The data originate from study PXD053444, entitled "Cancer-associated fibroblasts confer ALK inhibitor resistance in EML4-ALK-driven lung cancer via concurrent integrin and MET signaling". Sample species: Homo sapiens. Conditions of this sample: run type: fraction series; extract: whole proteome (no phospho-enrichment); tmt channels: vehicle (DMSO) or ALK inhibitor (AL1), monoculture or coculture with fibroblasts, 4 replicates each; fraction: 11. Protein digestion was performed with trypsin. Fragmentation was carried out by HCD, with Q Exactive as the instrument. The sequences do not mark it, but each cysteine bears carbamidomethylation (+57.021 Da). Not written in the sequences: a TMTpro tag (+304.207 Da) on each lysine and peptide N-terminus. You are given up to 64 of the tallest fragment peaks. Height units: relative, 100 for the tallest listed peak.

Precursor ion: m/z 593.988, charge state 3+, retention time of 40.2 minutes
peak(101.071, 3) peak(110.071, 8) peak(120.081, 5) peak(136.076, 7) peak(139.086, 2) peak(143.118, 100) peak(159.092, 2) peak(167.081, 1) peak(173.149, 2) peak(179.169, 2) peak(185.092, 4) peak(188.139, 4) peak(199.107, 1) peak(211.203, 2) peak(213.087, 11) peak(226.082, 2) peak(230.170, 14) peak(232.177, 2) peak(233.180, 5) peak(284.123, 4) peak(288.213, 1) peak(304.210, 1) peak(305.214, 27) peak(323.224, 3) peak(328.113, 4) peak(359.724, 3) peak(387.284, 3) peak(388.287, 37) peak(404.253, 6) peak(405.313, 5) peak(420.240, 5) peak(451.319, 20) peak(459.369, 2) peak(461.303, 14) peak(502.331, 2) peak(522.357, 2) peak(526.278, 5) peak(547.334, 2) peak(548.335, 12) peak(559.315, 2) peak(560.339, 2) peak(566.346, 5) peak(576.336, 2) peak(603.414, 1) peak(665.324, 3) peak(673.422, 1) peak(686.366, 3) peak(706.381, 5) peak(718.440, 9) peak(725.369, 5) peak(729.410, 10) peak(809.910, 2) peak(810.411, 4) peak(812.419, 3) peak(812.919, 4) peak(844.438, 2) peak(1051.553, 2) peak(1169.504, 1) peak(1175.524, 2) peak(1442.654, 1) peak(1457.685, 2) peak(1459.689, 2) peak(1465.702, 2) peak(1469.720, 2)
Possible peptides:
1) DRFVNDYDK, almost certain
Modifications: only the fixed ones
Chemical formula: C67[13C]14H124N16[15N]4O24
Calculated monoisotopic mass: 1778.9448 Da
Cleavages seen: 6 of 8
Labelled peaks: 451.319 = y1, 566.346 = y2, 729.410 = y3, 844.438 = y4, 420.240 = b1, 576.336 = b2, 1051.553 = b6, 526.278 = b6(2+), 665.324 = b8(2+), 548.335 = y2-18, 559.315 = b2-17, 706.381 = b3-17, 120.081 = Imm-F, 136.076 = Imm-Y, 305.214 = cleaved tag